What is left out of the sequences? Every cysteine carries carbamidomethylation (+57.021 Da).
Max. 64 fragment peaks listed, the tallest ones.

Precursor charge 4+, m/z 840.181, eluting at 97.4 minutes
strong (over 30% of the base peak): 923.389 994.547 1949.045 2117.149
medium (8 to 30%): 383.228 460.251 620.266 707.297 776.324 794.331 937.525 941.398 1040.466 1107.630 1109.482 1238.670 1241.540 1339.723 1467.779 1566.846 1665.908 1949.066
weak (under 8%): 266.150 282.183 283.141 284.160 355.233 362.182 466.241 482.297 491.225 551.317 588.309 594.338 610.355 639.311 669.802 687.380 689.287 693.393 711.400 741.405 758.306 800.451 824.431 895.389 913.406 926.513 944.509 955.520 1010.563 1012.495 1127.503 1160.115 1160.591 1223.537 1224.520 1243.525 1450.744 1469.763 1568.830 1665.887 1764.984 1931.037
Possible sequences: {"[Gln->pyro-Glu]-QLHEESSFVSNPAPSVVVQTMLGPVFKQYR": "99%"}
Modifications: cyclisation to pyroglutamate on the N-terminus | Formula: C152H233N39O45S | Theoretical neutral mass: 3356.6863 Da | Bonds covered: 24 of 29 | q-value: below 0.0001 | Protein match: Translation elongation factor IF5A C-terminal domain-containing protein (SMACR_01601, A0A8S8ZZ67) | Protein's organism: Sordaria macrospora | Observed mass: 3356.695 Da | Order not shown by the fragments: Q1-H3, P24-V25, Q28-R30
Marked peaks:
y3	466.24
y4	594.34
y5	741.41
y7	937.53
y8	994.55
y9	1107.63
y10	1238.67
y11	1339.72
y12	1467.78
y13	1566.85
y14	1665.91
y15	1764.98
y16++	926.51
y17	1949.07
y18++	1010.56
y19	2117.15
b3	362.18
b4	491.23
b5	620.27
b6	707.30
b7	794.33
b8	941.40
b9	1040.47
b10	1127.50
b11	1241.54
b12++	669.80
y12-NH3	1450.74
b6-H2O	689.29
b7-H2O	776.32
b8-H2O	923.39
b10-H2O	1109.48
b11-H2O	1223.54
b11-NH3	1224.52
a8	913.41
PAP internal	266.15
NPA internal	283.14
PSV internal	284.16
PSVV internal	383.23
PSVVV internal	482.30
PAPSVV internal	551.32
PSVVVQ internal	610.36

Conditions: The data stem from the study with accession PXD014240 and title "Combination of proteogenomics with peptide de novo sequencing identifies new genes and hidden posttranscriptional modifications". Species of origin: Sordaria macrospora. Sample details: strain: R19027 (wild type); genotype: wild type; genome: PRJNA391581; material: mycelium; time: 7 days; medium: BMM liquid medium; method: trypsin digestion, pH 8. Enzyme used for proteolysis: trypsin.